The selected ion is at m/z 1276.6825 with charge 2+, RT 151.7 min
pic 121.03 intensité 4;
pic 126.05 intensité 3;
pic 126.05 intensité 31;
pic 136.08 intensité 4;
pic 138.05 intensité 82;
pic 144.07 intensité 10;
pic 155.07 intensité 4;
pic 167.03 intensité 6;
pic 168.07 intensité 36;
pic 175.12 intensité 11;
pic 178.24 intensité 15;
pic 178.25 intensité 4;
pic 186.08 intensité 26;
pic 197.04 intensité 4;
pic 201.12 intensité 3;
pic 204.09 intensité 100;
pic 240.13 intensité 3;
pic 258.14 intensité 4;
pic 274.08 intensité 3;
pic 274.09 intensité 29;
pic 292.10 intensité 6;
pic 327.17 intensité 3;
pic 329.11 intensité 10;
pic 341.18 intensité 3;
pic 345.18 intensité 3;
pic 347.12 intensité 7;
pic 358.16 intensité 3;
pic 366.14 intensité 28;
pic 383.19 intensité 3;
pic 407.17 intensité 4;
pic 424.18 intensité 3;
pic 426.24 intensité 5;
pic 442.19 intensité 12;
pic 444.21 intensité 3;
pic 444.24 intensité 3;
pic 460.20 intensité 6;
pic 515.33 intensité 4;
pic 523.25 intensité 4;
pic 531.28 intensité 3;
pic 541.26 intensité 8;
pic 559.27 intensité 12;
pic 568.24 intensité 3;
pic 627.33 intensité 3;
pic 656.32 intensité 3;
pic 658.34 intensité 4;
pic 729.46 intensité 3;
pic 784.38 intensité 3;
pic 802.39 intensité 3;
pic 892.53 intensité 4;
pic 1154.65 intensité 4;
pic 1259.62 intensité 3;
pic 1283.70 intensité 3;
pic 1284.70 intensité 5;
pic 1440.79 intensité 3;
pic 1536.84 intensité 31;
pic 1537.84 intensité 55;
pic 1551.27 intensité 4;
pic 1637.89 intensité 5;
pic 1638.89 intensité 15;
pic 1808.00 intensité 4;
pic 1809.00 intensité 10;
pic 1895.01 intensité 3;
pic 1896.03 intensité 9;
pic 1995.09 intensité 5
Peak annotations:
| m/z | ion |
|---|---|
| 1537.84 | y13 13C |
| 1536.84 | y13 |
| 559.27 | b6 |
| 442.19 | b5-18 |
| 175.12 | y1 |
| 329.11 | b4-18 |
| 541.26 | b6-18 |
| 347.12 | b4 |
| 460.20 | b5 |
| 1637.89 | y14 |
| 1284.70 | y10 13C |
| 1154.65 | y9 |
| 658.34 | b7 |
| 515.33 | y4 |
| 136.08 | immonium Y |
| 1808.00 | y16 |
| 892.53 | y7 |
| 258.14 | int. GSI |
| 345.18 | int. SGSI |
| 1895.01 | y17 |
| 802.39 | b9 |
| 1283.70 | y10 |
| 784.38 | b9-18 |
| 531.28 | a6 |
| 240.13 | int. GSI-18 |
| 729.46 | y6 |
| 383.19 | int. PGVE |
Proposed sequence: DSGSIVVSGLTPGVEYVYTIQVLR
Est. probability: 0.99
Chemical formula: C115H186N28O37
Theoretical neutral mass: 2551.3534 Da
Matched intensity: 31%
Cleavages seen: 14 of 23
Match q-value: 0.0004
Termini: one end was not made by the enzyme

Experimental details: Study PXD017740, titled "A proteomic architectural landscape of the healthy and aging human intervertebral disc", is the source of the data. The origin of the sample is Homo sapiens. Proteolytic enzyme: trypsin. Data were collected with HCD fragmentation on Orbitrap Fusion Lumos.